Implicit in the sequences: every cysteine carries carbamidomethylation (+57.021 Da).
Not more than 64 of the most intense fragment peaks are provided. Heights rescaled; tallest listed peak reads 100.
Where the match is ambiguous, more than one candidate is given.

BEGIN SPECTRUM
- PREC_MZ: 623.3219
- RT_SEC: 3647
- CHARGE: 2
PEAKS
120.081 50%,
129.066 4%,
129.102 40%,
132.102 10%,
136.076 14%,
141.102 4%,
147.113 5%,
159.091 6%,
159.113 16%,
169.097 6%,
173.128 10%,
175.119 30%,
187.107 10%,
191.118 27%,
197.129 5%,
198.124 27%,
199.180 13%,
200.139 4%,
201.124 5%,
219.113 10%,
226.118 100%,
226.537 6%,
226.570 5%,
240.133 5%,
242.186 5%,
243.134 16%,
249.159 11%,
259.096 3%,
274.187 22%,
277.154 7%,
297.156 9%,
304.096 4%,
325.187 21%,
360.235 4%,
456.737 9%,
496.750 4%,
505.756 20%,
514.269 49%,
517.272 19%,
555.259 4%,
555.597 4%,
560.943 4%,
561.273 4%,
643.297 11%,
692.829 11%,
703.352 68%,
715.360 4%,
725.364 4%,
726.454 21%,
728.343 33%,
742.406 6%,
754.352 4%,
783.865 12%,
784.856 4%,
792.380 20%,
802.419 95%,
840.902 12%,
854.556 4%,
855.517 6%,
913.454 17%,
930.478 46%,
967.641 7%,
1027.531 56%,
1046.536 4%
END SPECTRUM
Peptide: FAPQVWNEVR, confident
Modified residues: none; Precursor error: -0.8 ppm; Intensity explained: 65%; Cleavages seen: 7 of 9; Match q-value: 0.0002; Observed mass: 1244.629 Da; Order not shown by the fragments: F1-A2, N7-E8
What each peak is:
120.081	imm. F
141.102	internal AP-CO
159.091	imm. W
169.097	internal AP
175.119	y1
191.118	a2
198.124	internal PQ-CO
219.113	b2
226.118	internal PQ
274.187	y2
297.156	internal APQ
325.187	internal PQV
456.737	y7-H2O++
505.756	y8-NH3++
514.269	y8++
517.272	y4
703.352	y5
754.352	internal PQVWNE
802.419	y6
913.454	y7-NH3
930.478	y7
1027.531	y8

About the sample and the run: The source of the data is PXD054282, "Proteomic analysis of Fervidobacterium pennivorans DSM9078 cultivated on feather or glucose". This sample is of Fervidobacterium pennivorans DSM 9078 origin. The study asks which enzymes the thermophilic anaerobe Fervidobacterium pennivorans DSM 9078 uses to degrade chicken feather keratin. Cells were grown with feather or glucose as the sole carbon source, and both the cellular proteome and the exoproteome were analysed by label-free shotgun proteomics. Conditions of this sample: strain: DSM 9078; genome: CP003260. The sample was digested using trypsin. The instrument in this experiment was Orbitrap Exploris 480.